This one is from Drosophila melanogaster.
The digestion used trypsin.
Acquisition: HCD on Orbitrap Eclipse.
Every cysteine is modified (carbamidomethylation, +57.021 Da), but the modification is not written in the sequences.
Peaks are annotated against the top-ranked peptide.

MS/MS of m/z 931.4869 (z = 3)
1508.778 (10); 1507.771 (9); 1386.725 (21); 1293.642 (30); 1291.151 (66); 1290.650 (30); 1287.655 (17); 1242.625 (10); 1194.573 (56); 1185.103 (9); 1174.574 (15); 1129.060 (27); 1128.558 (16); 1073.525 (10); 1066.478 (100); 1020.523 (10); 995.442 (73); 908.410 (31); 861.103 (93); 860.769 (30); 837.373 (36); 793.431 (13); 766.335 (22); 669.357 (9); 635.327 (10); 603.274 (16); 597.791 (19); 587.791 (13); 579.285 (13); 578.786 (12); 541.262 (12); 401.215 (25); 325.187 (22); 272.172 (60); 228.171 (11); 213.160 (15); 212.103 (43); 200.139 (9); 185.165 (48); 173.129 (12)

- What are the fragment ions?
  272.172 is y2 +PR; 401.215 is y3 +E; 603.274 is y5 +SD; 766.335 is y6 +Y; 837.373 is y7 +A; 908.410 is y8 +A; 995.442 is y9 +S; 1066.478 is y10 +A; 1194.573 is y11 +K; 597.791 is y11++; 1293.642 is y12 +V; 1507.771 is y14 +TI; 1020.523 is y18++; 1128.558 is y20++ +SE; 1185.103 is y21++ +L; 1290.650 is y23++ +PN; 860.769 is y23+++; 213.160 is b2 +IV; 1386.725 is b12; 185.165 is a2; 200.139 is internal-KA; 212.103 is internal-PN; 228.171 is internal-VK; 325.187 is internal-PNL; 541.262 is internal-PNLSE; 669.357 is internal-PNLSEK; 1129.060 is y20++ iso1; 1291.151 is y23++ iso1; 1508.778 is y14 iso1

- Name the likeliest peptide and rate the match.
  IVPNLSEKQFETIVKASAAYSDEPR
Certainty: 0.99